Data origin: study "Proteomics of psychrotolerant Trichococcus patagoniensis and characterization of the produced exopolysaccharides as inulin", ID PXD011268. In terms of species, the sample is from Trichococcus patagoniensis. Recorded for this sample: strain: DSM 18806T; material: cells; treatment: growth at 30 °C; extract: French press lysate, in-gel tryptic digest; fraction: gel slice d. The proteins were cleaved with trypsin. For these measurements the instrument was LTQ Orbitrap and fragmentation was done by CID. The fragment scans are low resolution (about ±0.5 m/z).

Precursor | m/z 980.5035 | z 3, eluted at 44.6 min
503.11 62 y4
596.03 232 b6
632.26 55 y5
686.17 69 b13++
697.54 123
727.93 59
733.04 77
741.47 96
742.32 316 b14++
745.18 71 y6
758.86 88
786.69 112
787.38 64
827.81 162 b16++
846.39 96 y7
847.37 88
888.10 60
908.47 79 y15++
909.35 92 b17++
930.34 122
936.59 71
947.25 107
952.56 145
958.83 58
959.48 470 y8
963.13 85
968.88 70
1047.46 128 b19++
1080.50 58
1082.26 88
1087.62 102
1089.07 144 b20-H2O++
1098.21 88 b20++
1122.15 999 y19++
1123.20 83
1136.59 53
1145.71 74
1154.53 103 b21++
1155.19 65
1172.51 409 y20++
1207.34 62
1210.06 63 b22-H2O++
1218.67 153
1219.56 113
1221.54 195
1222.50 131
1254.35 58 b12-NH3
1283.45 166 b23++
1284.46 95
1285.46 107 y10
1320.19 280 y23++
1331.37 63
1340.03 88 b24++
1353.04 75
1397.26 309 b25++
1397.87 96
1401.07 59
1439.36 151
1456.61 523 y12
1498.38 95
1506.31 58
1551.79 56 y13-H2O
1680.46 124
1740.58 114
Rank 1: DGKPVVTPSQDM[Oxidation]VLGNYYLTLEEINK (0.99)
Modified residues: oxidation on M12; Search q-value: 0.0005; Protein: DNA-directed RNA polymerase subunit beta' (rpoC, A0A2T5IJC0); Organism: Trichococcus patagoniensis; Measured neutral mass: 2938.489 Da